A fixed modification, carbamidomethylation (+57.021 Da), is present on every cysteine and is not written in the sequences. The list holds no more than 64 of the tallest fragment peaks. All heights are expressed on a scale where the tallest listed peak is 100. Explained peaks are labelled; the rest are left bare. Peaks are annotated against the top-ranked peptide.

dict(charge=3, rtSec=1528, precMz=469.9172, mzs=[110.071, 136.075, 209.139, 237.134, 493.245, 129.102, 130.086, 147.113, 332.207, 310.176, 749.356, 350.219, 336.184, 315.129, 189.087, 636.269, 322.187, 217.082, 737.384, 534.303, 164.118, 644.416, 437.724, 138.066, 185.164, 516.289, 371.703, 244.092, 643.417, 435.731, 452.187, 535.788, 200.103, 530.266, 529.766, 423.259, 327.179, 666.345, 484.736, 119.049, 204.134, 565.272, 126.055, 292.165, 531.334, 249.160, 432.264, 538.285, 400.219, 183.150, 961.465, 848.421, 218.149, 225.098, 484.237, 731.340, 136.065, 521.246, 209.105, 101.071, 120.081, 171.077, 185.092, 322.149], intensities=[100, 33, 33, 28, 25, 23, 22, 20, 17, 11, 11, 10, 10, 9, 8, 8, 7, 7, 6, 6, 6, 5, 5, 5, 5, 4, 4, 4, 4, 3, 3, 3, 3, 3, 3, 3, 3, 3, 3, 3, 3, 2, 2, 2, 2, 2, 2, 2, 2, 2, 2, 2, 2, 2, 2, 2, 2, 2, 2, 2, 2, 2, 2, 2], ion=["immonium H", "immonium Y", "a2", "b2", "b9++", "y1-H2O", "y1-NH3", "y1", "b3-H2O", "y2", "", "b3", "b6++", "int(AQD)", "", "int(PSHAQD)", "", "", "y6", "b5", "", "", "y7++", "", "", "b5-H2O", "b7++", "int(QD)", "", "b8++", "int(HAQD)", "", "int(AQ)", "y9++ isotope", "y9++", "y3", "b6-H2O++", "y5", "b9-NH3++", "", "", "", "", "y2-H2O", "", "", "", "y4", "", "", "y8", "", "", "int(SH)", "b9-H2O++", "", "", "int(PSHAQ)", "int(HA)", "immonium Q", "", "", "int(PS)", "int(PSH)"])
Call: HVLPSHAQDIYK (0.99)
Monoisotopic mass: 1406.7306 Da | Error: -0.6 ppm | Cleavages seen: 10 of 11

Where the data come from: The biological source of the sample is Escherichia coli. Digested with trypsin. Mass spectrometer Q Exactive, fragmentation HCD.